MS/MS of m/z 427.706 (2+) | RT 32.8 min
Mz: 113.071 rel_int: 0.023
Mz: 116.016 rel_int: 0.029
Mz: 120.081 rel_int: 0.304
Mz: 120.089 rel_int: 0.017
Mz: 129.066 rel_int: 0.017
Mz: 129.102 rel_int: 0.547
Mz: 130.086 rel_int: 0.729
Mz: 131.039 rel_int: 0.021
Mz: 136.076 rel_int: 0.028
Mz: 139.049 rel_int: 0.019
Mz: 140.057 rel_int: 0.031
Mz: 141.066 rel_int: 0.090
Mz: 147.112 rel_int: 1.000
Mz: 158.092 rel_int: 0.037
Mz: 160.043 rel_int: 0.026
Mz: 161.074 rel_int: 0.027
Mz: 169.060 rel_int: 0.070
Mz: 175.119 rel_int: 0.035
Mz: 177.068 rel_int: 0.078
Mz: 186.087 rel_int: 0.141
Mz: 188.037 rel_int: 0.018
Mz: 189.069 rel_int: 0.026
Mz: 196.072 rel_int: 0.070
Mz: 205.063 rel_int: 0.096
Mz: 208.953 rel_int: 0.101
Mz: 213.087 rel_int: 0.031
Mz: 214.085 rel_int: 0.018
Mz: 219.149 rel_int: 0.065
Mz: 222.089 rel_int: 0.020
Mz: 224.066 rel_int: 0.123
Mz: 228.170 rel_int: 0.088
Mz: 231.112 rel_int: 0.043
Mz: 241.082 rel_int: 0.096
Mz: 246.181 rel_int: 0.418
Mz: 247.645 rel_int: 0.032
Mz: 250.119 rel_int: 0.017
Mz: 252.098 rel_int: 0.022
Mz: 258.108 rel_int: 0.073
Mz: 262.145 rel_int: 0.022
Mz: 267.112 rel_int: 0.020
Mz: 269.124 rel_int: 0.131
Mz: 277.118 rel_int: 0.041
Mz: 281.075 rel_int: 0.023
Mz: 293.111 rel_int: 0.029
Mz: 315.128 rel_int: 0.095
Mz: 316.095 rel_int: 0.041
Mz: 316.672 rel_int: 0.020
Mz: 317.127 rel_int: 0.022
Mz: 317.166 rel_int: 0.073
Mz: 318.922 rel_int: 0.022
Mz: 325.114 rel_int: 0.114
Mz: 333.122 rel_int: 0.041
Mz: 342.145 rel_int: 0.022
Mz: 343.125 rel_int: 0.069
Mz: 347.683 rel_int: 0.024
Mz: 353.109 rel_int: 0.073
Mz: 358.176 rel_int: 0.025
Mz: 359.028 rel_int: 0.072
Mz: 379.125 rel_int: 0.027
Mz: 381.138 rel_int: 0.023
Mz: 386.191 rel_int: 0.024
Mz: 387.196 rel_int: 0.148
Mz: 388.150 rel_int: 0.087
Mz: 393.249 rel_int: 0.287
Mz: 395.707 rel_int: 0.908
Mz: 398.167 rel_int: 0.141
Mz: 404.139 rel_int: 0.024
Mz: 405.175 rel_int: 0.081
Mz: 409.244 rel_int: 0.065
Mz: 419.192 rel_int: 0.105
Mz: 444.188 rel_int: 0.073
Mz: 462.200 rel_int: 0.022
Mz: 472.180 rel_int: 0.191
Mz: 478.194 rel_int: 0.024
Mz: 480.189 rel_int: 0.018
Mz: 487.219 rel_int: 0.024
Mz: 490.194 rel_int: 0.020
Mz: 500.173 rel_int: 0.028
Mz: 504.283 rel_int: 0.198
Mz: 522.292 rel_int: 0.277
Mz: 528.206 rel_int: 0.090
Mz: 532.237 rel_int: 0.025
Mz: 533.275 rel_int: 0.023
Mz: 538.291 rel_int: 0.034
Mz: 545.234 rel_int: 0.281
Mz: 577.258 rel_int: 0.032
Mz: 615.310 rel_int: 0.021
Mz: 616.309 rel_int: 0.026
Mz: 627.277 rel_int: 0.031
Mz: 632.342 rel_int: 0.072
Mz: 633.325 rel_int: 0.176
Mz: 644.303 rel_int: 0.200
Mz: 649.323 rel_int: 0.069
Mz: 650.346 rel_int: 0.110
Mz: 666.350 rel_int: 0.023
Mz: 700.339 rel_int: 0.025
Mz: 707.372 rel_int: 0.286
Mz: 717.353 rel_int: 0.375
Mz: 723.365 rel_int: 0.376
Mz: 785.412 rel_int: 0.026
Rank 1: M(ox)GQEFVK (prob. 99%)
Formula: C37H59N9O12S
Theoretical neutral mass: 853.4004 Da
Backbone bonds with an ion: 6 of 6
Protein's organism: Homo sapiens
Neutral mass: 853.397 Da
Stretches of unproven order: none
Explained peaks: {"y1": 147.112, "p-CH4SO++": 395.707, "y1-NH3": 130.086, "y1-H2O": 129.102, "y2": 246.181, "immonium F": 120.081, "y3": 393.249, "y6": 707.372, "b5-CH4SO": 545.234, "y4": 522.292, "b6-CH4SO": 644.303, "y4-H2O": 504.283, "y5-NH3": 633.325, "internal GQ": 186.087, "b4-CH4SO": 398.167, "b3-CH4SO": 269.124, "y5": 650.346, "p-NH3++": 419.192, "b2": 205.063, "internal GQE": 315.128, "b2-CH4SO": 141.066, "y2-H2O": 228.170, "internal QEF": 405.175, "a2": 177.068, "internal QE": 258.108, "y5-NH3++": 317.166, "y5-H2O": 632.342, "internal EF": 277.118, "b3": 333.122, "b3-NH3": 316.095, "internal GQ-CO": 158.092, "internal GQEF": 462.200, "y5-H2O++": 316.672}

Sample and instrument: Sampled organism(s): Homo sapiens. The digesting enzyme was trypsin. Peptide fragmentation: HCD.